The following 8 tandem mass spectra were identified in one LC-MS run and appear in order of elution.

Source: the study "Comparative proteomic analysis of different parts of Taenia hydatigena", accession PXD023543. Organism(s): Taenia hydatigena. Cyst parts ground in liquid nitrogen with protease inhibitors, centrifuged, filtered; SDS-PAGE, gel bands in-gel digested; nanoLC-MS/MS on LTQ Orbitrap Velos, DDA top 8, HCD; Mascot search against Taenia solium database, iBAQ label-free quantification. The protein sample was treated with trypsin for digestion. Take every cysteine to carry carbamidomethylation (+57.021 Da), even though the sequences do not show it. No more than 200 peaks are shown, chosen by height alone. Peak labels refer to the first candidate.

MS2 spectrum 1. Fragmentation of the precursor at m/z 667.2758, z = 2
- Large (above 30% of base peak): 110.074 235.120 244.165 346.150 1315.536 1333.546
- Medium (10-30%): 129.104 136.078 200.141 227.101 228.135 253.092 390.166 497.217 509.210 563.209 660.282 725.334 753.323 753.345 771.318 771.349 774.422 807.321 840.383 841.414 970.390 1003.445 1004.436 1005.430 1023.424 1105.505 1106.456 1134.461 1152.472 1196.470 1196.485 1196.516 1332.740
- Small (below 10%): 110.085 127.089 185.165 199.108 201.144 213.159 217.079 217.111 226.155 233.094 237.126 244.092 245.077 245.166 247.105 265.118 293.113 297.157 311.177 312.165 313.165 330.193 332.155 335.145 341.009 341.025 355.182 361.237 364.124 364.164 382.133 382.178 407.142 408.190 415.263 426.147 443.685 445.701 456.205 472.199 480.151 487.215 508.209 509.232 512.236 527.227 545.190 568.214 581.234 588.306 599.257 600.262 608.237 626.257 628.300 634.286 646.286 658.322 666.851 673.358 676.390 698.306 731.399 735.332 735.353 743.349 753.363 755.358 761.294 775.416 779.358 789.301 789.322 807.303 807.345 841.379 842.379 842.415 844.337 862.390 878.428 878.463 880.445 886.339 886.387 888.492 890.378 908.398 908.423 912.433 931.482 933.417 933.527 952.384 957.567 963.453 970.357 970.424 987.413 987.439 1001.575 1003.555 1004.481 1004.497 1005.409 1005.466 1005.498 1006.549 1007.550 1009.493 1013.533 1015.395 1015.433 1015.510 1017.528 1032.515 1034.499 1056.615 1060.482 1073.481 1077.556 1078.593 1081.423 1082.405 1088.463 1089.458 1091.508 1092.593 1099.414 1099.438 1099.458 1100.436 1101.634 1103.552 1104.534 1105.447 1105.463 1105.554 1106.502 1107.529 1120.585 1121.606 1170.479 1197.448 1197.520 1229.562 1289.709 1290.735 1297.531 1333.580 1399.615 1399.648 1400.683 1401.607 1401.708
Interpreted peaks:
ion	m/z
y(3) +DEY	426.15
y(4) +H	563.21
y(6) +PF	807.32
y(7) +Y	970.39
y(8) +E	1099.44
y(9) +P	1196.49
b(2) +HP	235.12
b(3) +E	364.16
b(4) +Y	527.23
b(6) +PF	771.35
b(7) +H	908.40
b(8) +D	1023.42
b(9) +E	1152.47
y(2)-H2O	293.11
y(4)-H2O	545.19
y(6)-H2O	789.32
y(7)-H2O	952.38
y(8)-H2O	1081.42
b(2)-H2O	217.11
b(3)-H2O	346.15
b(4)-H2O	509.21
b(6)-H2O	753.35
b(7)-H2O	890.38
b(7)-H2O^2	445.70
b(8)-H2O	1005.43
b(9)-H2O	1134.46
a(6)	743.35
parent	1333.55
int HDE-H2O	364.12
int HDE	382.13
int PEY	390.17
int YPF	408.19
int PEYP	487.22
int PFHDE	626.26
int PEYPF	634.29
immonium H	110.07
immonium Y	136.08
Best match: HPEYPFHDEY
Estimated probability: 0.99
Could also be: none in contention
Elemental formula: C63H76N14O19
Residues whose order the peaks leave open: P5-F6

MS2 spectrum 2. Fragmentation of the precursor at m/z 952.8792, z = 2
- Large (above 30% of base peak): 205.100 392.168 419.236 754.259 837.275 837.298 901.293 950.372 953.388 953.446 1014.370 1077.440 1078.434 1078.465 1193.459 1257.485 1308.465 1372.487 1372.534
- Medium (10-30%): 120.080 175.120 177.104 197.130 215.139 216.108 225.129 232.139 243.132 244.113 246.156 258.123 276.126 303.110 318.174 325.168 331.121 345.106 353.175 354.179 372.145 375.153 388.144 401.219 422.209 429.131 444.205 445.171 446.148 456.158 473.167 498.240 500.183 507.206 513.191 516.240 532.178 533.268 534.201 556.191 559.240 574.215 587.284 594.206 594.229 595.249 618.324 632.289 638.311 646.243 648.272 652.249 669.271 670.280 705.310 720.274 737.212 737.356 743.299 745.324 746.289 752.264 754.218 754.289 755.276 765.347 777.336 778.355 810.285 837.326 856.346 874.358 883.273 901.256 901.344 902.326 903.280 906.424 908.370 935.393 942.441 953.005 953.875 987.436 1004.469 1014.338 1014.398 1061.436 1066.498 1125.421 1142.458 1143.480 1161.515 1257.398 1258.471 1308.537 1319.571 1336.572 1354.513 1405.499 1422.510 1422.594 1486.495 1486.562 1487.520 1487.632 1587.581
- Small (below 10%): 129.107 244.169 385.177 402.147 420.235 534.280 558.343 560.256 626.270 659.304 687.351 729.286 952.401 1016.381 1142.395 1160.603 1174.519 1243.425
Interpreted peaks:
ion	m/z
y(1) +R	175.12
y(2) +G	232.14
y(3) +C	392.17
y(4) +D	507.21
y(5) +S	594.23
y(6) +C	754.26
y(7) +M[Oxidation]	901.29
y(8) +I	1014.37
y(9) +Q	1142.46
y(10) +D	1257.49
y(11) +D	1372.49
y(12) +N	1486.56
y(13) +T	1587.58
b(2) +GF	205.10
b(4) +LT	419.24
b(5) +N	533.27
b(9)	1004.47
y(7)-CH4SO	837.30
y(7)-H2O	883.27
y(9)-CH4SO	1078.43
y(9)-NH3	1125.42
y(10)-CH4SO	1193.46
b(4)-H2O	401.22
b(5)-NH3	516.24
b(7)-H2O	745.32
b(7)-NH3	746.29
b(8)-NH3	874.36
b(9)-NH3	987.44
a(2)	177.10
int NDD	345.11
int LTND	444.21
int TNDD	446.15
immonium F	120.08
Best match: GFLTNDDQIM[Oxidation]CSDCGR
Estimated probability: 0.99
Could also be: none in contention
Elemental formula: C74H117N23O30S3
Residues whose order the peaks leave open: G1-F2

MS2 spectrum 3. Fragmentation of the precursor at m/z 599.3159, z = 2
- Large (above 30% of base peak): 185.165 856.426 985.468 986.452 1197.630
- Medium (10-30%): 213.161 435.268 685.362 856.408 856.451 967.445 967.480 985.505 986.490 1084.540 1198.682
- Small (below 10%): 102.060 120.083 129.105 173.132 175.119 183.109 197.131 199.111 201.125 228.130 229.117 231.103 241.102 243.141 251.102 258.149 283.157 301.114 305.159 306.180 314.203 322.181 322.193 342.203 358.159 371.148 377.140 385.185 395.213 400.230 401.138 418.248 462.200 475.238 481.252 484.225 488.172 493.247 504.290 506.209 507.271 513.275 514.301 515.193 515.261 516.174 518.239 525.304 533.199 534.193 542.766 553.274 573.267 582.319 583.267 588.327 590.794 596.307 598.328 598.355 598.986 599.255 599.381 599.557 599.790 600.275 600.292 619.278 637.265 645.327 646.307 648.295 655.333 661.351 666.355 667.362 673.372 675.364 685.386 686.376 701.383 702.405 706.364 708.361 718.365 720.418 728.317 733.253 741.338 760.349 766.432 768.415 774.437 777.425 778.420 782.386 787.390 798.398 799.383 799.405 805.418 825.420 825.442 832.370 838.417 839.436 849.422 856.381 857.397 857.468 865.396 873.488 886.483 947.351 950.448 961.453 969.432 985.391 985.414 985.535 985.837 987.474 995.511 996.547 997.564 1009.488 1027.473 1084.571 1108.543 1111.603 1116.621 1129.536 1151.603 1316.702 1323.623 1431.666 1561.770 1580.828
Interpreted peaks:
ion	m/z
y(1) +R	175.12
y(2) +F	322.19
y(3) +L	435.27
y(5) +SY	685.36
y(6) +N	799.41
y(7) +G	856.43
y(8) +E	985.47
y(8)^2	493.25
y(9) +V	1084.54
y(9)^2	542.77
b(2) +LV	213.16
b(3) +E	342.20
b(5) +GN	513.28
y(2)-NH3	305.16
y(3)-NH3	418.25
y(5)-H2O	667.36
y(6)-NH3	782.39
y(7)-H2O	838.42
y(8)-H2O	967.48
y(8)-H2O^2	484.23
b(6)-NH3	583.27
a(2)	185.17
a(3)	314.20
parent-NH3^2	590.79
parent	1197.63
int VE-CO	201.13
int VE	229.12
int SY	251.10
int EGN	301.11
immonium F	120.08
Best match: LVEGNSYLFR
Estimated probability: 0.99
Could also be: none in contention
Elemental formula: C55H84N14O16
From protein: Twitchin (TcWFU_001166, A0ABR4QJM0)
Residues whose order the peaks leave open: S6-Y7

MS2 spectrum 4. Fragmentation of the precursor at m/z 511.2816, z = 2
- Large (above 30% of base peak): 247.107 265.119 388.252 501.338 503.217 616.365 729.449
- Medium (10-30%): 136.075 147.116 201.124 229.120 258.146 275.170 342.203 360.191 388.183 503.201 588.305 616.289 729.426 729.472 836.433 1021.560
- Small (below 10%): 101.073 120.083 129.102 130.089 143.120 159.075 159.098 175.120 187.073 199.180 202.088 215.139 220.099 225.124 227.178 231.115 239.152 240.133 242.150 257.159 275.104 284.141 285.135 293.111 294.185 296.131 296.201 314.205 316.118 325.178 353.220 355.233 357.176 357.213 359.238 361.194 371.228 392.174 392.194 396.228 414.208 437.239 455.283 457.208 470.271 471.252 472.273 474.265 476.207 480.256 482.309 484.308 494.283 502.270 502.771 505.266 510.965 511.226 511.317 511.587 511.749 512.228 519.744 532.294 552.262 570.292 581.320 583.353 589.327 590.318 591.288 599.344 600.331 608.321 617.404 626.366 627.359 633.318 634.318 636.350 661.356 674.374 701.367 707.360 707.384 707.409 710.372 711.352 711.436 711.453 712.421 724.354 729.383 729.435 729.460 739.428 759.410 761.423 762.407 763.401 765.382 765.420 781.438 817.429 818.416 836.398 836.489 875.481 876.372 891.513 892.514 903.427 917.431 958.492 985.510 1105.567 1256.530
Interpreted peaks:
ion	m/z
y(1) +K	147.12
y(2) +Q	275.17
y(3) +L	388.25
y(4) +I	501.34
y(5) +D	616.37
y(6) +L	729.45
y(7) +Y	892.51
b(2) +EY	293.11
y(1)-H2O	129.10
y(2)-H2O	257.16
y(2)-NH3	258.15
y(3)-NH3	371.23
y(4)-NH3	484.31
y(5)-NH3	599.34
y(6)-H2O	711.44
y(6)-NH3	712.42
y(7)-NH3	875.48
b(2)-H2O	275.10
b(3)-H2O	388.18
b(4)-H2O	503.22
b(5)-H2O	616.29
b(6)-H2O	729.38
a(2)	265.12
parent-H2O^2	502.27
parent-NH3^2	502.77
parent	1021.56
int LD-CO	201.12
int LD	229.12
int LQ	242.15
int LDI	342.20
int ILQ	355.23
int LDIL	455.28
int YLDI	505.27
immonium Y	136.08
Best match: EYLDILQK
Estimated probability: 0.99
Could also be: none in contention
Elemental formula: C47H76N10O15
From protein: 14_3_3 domain-containing protein (TASK_LOCUS9414, A0A0R3WEZ7)
Residues whose order the peaks leave open: none

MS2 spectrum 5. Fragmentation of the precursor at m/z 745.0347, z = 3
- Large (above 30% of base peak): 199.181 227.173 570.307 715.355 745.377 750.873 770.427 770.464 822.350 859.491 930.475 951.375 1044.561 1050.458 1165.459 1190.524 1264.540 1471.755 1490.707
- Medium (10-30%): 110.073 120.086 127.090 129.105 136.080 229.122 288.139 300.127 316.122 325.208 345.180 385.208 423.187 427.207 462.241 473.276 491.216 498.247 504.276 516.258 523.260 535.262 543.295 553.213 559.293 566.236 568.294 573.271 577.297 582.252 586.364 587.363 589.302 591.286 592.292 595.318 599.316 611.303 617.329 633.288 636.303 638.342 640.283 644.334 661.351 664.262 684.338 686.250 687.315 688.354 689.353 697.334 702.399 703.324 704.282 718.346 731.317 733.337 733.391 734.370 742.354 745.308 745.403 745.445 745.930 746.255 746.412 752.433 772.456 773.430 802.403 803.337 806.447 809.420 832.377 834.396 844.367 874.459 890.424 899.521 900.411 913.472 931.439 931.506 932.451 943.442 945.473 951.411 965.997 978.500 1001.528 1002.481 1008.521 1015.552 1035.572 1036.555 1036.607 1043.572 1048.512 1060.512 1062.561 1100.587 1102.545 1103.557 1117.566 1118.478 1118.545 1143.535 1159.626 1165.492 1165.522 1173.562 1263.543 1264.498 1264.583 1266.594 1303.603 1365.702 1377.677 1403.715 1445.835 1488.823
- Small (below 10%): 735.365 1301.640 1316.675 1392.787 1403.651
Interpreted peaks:
ion	m/z
y(4)	473.28
y(5) +L	586.36
y(7) +PS	770.46
y(8) +C	930.48
y(9) +L	1043.57
y(10) +G	1100.59
y(12) +SE	1316.68
y(13) +S	1403.72
y(14)^2 +P	750.87
b(7)	733.34
b(12)	1190.52
b(13) +L	1303.60
y(7)-H2O	752.43
y(8)-NH3	913.47
y(14)-NH3^2	742.35
b(7)-H2O	715.36
b(9)-NH3	900.41
Best match: MTLSTAQPSSEGLCPSLGLQR
Estimated probability: 0.90
Could also be: none in contention
Elemental formula: C92H157N27O33S2
Residues whose order the peaks leave open: M1-Q7, S10-E11, P15-S16, G18-R21

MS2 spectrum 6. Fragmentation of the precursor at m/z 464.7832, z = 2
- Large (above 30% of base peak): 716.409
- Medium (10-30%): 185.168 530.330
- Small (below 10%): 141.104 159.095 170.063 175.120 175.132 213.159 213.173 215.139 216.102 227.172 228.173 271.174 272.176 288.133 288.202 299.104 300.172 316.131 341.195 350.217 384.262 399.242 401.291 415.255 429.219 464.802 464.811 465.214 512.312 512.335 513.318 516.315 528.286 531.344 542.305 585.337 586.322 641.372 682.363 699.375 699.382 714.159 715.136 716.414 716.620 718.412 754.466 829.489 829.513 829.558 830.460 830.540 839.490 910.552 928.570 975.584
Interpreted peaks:
ion	m/z
y(1) +R	175.12
y(2) +L	288.20
y(3) +I	401.29
y(4) +E	530.33
y(5) +W	716.41
y(6) +L	829.49
y(6)^2	415.26
b(2) +VL	213.16
b(3) +W	399.24
b(4) +E	528.29
b(5) +I	641.37
y(2)-NH3	271.17
y(3)-NH3	384.26
y(4)-H2O	512.31
y(5)-NH3	699.38
a(2)	185.17
int LW-CO	272.18
int WE-CO	288.13
int LW	300.17
int WE	316.13
y(4)-H2O isotope	513.32
Best match: VLWEILR
Estimated probability: 0.99
Could also be: none in contention
Elemental formula: C45H73N11O10
From protein: Calpain-A (TcWFU_008228, A0ABR4QSJ8)
Residues whose order the peaks leave open: none

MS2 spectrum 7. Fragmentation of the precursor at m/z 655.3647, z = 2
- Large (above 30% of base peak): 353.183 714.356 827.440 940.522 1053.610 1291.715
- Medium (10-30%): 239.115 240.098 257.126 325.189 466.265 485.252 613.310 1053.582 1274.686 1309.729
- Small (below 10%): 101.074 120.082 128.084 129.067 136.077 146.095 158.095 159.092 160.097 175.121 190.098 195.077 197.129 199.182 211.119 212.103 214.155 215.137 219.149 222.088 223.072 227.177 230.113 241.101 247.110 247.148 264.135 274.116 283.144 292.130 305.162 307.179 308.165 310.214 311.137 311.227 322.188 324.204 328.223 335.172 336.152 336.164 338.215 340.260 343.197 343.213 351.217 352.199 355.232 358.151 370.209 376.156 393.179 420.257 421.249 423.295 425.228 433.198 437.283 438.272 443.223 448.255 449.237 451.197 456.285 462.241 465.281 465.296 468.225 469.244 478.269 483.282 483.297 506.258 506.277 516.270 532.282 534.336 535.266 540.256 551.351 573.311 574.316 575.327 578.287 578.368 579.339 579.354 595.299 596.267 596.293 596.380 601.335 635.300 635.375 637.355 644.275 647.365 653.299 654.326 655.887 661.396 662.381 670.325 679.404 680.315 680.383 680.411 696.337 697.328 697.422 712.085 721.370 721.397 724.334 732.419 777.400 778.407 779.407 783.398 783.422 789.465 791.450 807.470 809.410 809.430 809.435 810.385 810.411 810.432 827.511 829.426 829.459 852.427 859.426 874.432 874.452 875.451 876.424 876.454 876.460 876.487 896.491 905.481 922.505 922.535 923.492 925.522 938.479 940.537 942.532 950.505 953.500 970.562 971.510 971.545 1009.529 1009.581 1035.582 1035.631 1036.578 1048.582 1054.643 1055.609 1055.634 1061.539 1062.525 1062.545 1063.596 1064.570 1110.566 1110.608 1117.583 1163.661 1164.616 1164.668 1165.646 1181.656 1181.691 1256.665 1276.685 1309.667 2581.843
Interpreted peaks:
ion	m/z
y(1) +R	175.12
y(2) +F	322.19
y(3) +Y	485.25
y(4) +Q	613.31
y(5) +T	714.36
y(6) +L	827.44
y(7) +L	940.52
y(8) +L	1053.61
y(9) +Q	1181.66
b(2) +QQ	257.13
b(3) +L	370.21
b(4) +L	483.30
b(5) +L	596.38
b(6) +T	697.42
y(1)-NH3	158.10
y(2)-NH3	305.16
y(3)-NH3	468.23
y(4)-H2O	595.30
y(4)-NH3	596.29
y(5)-H2O	696.34
y(5)-NH3	697.33
y(6)-H2O	809.44
y(7)-H2O	922.51
y(7)-NH3	923.49
y(8)-H2O	1035.58
y(8)-NH3	1036.58
y(9)-H2O	1163.66
b(2)-H2O	239.12
b(2)-NH3	240.10
b(3)-H2O	352.20
b(3)-NH3	353.18
b(4)-H2O	465.28
b(4)-NH3	466.27
b(5)-H2O	578.37
b(5)-NH3	579.35
b(6)-H2O	679.40
b(6)-NH3	680.41
b(7)-H2O	807.47
b(8)-NH3	971.51
b(9)-H2O	1117.58
parent	1309.73
int LT-H2O	197.13
int LL-CO	199.18
int TQ-H2O	212.10
int LT	215.14
int LL	227.18
int TQ	230.11
int QY-CO	264.14
int YF-CO	283.14
int QY	292.13
int LLT-H2O	310.21
int YF	311.14
int LTQ-H2O	325.19
int LLT	328.22
int LLL	340.26
int LTQ	343.20
int QLL	355.23
int TQY	393.18
int LLTQ	456.29
int LTQY	506.26
immonium F	120.08
immonium Y	136.08
b(2)-NH3 isotope	241.10
y(9)-H2O isotope	1164.67
Best match: QQLLLTQYFR
Estimated probability: 0.99
Could also be: none in contention
Elemental formula: C61H96N16O16
From protein: Periplasmic heavy metal sensor (TASK_LOCUS8650, A0A0R3WD24)
Residues whose order the peaks leave open: none

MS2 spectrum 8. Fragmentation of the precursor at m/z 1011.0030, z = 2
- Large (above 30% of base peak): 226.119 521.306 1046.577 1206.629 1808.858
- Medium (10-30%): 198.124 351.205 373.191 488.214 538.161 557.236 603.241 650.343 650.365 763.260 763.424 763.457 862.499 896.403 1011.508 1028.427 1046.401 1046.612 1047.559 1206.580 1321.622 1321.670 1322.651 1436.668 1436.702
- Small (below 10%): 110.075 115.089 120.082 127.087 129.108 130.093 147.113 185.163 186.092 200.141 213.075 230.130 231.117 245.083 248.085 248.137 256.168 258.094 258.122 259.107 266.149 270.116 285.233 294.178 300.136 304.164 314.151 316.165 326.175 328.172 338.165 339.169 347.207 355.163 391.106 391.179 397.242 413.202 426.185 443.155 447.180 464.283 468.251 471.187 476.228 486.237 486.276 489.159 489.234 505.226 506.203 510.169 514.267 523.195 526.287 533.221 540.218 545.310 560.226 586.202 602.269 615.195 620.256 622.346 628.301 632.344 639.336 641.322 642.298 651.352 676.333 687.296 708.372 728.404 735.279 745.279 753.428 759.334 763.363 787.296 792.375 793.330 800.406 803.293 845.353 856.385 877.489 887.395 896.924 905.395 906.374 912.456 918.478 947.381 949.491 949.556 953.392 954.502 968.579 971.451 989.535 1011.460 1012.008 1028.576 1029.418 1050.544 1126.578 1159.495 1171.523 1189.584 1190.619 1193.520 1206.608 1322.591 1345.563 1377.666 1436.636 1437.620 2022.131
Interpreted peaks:
ion	m/z
y(1) +K	147.11
y(2) +F	294.18
y(3) +G	351.21
y(4) +L	464.28
y(5) +G	521.31
y(6) +E	650.34
y(7) +I	763.42
y(8) +V	862.50
y(10) +PS	1046.58
y(11) +C	1206.63
y(12) +D	1321.62
y(13) +D	1436.67
y(14)^2 +F	792.38
y(15)^2 +Q	856.39
y(16) +P	1808.86
b(10)	1159.50
y(6)-H2O	632.34
y(10)-H2O	1028.58
y(11)-NH3	1189.58
y(16)-NH3^2	896.40
a(2)	185.16
int PSVI	397.24
int PQFD	488.21
int PSVIE	526.29
int FDDC	538.16
int PQFDD	603.24
immonium F	120.08
y(6) isotope	651.35
Best match: LVPQFDDCPSVIEGLGFK
Estimated probability: 0.99
Could also be: none in contention
Elemental formula: C92H141N21O28S
Residues whose order the peaks leave open: L1-V2, P9-S10